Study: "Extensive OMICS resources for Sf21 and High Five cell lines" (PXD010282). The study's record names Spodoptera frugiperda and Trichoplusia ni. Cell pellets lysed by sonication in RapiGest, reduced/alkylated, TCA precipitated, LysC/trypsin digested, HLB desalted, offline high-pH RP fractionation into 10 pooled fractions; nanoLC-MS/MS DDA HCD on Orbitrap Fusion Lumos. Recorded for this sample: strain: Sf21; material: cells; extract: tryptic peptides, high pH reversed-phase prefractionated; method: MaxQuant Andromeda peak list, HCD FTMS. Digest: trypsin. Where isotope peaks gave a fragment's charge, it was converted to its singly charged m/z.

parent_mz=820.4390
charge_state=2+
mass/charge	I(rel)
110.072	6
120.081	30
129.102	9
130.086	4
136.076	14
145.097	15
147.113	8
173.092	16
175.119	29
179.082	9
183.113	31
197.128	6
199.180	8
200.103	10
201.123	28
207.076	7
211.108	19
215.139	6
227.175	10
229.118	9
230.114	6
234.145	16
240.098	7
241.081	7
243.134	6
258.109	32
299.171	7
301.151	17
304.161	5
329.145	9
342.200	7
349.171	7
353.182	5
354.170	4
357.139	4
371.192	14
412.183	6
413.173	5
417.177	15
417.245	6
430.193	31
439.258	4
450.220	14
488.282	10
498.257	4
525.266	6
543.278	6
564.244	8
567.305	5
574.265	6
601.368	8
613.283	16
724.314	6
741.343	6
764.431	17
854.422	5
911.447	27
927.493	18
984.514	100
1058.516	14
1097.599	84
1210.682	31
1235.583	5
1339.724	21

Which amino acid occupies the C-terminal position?
It is arginine (R).

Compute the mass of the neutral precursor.
1638.863 Da, the result of (m/z minus 1.00728) times 2.

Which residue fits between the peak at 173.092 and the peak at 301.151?
Here the gap is 128.059, a match for glutamine (Q) with its residue mass of 128.059.

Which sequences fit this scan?
TAQEILGYYLALER [99%]

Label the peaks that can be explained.
136.076 -> imm. Y | 145.097 -> a2 | 173.092 -> b2 | 175.119 -> y1 | 199.180 -> internal IL-28 | 200.103 -> internal AQ | 215.139 -> internal EI-28 | 227.175 -> internal IL | 230.114 -> internal QE-28 | 240.098 -> internal QE-18 | 243.134 -> internal EI | 258.109 -> internal QE | 301.151 -> b3 | 304.161 -> y2 | 329.145 -> internal AQE | 353.182 -> internal QEI-18 | 371.192 -> internal QEI | 412.183 -> b4-18 | 417.245 -> y3 | 430.193 -> b4 | 488.282 -> y4 | 525.266 -> b5-18 | 543.278 -> b5 | 601.368 -> y5 | 764.431 -> y6 | 927.493 -> y7 | 984.514 -> y8 | 1097.599 -> y9 | 1210.682 -> y10 | 1339.724 -> y11

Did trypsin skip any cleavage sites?
The peptide contains none.

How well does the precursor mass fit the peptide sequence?
Computed m/z 820.4381, giving +1.1 ppm error.

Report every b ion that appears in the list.
b2, b3, b4 and b5.

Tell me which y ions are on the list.
y1, y2, y3, y4, y5, y6, y7, y8, y9, y10 and y11.